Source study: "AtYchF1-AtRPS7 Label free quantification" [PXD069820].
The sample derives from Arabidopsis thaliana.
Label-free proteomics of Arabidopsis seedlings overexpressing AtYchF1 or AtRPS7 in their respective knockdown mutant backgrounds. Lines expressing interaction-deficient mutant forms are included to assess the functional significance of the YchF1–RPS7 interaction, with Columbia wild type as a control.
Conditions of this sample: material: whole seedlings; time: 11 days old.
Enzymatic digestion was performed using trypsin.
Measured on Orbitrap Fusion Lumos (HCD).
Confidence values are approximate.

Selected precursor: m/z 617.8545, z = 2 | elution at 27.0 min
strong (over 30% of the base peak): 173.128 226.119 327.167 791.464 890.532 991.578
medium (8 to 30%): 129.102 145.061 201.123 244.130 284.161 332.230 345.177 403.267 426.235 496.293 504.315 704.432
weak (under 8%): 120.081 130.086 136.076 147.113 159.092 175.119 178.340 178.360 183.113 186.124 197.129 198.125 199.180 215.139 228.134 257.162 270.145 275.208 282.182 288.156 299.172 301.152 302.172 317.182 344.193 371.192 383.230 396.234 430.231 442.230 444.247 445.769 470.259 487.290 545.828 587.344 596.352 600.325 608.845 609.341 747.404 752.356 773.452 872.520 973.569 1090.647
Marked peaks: 791.464 (y8); 991.578 (y10); 327.167 (b3-18); 890.532 (y9); 226.119 (b2-18); 173.128 (int. VT-28); 426.235 (b4-18); 704.432 (y7); 201.123 (int. VT); 345.177 (b3); 145.061 (b1); 244.130 (b2); 496.293 (y10^2+); 504.315 (y5); 129.102 (y1-18); 332.230 (y3); 403.267 (y4); 284.161 (int. SLT-18); 545.828 (y11^2+); 1090.647 (y11); 147.113 (y1); 302.172 (int. SLT); 186.124 (int. GK); 445.769 (y9^2+); 444.247 (b4); 773.452 (y8-18); 183.113 (int. VT-18); 215.139 (int. LT); 317.182 (a3); 973.569 (y10-18); 275.208 (y2); 288.156 (int. TVS); 609.341 (precursor-17^2+); 130.086 (y1-17); 257.162 (int. AGK); 608.845 (precursor-18^2+); 487.290 (y5-17); 872.520 (y9-18); 396.234 (y8^2+); 197.129 (int. LT-18); 270.145 (int. TVS-18)
Ranked matches:
1. [Carbamyl]-TVTVSSLTAGKK (good, 90%)
Modified residues: carbamylation on the N-terminus
Monoisotopic mass: 1233.6929 Da
Share of listed intensity explained: 91%
Protein: Peroxiredoxin-2E, chloroplastic (PRXIIE, Q949U7)
Location: 96-107
Species: Arabidopsis thaliana